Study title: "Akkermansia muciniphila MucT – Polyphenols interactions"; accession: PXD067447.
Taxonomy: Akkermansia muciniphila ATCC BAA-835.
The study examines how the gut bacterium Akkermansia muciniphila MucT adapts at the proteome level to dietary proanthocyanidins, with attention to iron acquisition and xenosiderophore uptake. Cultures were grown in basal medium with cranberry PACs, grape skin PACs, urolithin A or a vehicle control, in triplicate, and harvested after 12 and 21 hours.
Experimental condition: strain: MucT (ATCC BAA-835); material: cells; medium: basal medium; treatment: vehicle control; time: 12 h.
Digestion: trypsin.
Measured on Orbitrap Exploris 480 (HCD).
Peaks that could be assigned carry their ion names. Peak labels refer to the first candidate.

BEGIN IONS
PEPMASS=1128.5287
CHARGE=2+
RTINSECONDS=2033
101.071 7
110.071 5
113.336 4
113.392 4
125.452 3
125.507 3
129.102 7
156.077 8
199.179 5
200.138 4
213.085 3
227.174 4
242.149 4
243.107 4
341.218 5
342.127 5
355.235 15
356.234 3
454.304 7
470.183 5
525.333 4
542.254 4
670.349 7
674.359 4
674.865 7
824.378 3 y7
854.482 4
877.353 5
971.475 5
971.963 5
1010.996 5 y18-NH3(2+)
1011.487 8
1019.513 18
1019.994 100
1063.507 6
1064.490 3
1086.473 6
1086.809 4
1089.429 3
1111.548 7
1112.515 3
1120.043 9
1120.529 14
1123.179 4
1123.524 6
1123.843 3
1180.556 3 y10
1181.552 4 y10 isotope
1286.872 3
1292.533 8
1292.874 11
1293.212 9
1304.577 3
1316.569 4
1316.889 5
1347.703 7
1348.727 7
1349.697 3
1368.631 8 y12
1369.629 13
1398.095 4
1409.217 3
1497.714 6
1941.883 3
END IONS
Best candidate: MSPPAFEKGMENLTSC[Propionamide]VTSR [outside chance]
Neutral mass: 2255.043 Da